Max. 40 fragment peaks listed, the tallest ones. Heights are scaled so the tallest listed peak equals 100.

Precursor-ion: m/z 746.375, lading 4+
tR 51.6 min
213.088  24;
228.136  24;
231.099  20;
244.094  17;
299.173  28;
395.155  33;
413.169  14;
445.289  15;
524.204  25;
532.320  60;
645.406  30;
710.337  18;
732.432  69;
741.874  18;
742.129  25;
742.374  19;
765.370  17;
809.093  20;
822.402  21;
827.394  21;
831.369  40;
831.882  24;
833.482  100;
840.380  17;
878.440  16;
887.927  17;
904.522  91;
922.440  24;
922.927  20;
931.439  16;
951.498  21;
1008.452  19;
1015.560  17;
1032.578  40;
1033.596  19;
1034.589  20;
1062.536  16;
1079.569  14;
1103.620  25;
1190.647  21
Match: QAETELADAHEQLNELSAQATSISAAKR, probable, 90%
Modifications: none | Cleavages seen: 10 of 27 | Protein: Myosin heavy chain, muscle-like (LOC103512418, A0A3Q0IZQ4) | Observed mass: 2981.471 Da | Order taken from the database: Q1-E15, A25-R28
Fragment assignments: 213.088 is internal ET-H2O, 228.136 is internal LN, 231.099 is internal ET, 244.094 is internal NE, 413.169 is b4-NH3, 445.289 is y4, 532.320 is y5, 645.406 is y6, 732.432 is y7, 741.874 is precursor-H2O++++, 742.129 is precursor-H2O++++ isotope, 742.374 is precursor-H2O++++ 2nd isotope, 831.369 is b15-H2O++, 833.482 is y8, 840.380 is b15++, 887.927 is b16-H2O++, 904.522 is y9, 931.439 is b17-H2O++, 1015.560 is y10-NH3, 1032.578 is y10, 1103.620 is y11, 1190.647 is y12

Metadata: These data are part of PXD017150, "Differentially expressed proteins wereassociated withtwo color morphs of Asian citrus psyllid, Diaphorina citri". In terms of species, the sample is from Diaphorina citri. Digestion: trypsin. Measurements were performed with Q Exactive as the instrument.